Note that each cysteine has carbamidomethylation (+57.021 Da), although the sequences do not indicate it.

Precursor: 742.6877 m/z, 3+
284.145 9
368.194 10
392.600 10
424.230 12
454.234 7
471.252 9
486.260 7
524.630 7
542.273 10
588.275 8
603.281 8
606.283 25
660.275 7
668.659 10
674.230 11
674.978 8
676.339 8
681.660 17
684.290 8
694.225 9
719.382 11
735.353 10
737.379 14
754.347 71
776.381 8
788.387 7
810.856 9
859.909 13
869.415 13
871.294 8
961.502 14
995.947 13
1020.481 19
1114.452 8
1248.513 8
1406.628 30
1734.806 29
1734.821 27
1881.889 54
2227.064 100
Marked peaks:
961.502	y10
1406.628	y14
754.347	y15++ +T
1734.821	y17 +NI
1881.889	y18 +F
1020.481	y20++ +SA
606.283	b6
719.382	b7 +I
588.275	b6-H2O
1248.513	b12-NH3
Candidate peptides:
* VSSAFNITDENSGESGGKGEIK	fairly high, 90%
Mods: none | Elemental formula: C92H148N26O38 | Calculated monoisotopic mass: 2225.0448 Da | Cleavages seen: 7 of 21 | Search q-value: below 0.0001 | Protein: Intermembrane lipid transfer protein VPS13 (VPS13, Q07878) | Position in protein: 1340-1361 | Organism: Saccharomyces cerevisiae | Order not shown by the fragments: V1-S2, S3-A4, D9-S12, G13-K22

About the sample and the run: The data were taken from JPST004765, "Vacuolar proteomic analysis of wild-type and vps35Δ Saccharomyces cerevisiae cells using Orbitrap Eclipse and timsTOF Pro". Organism: Saccharomyces cerevisiae. Sample conditions: strain: BY4741; material: isolated vacuoles; genotype: wild type; time: stationary phase. Protein digestion was performed with trypsin.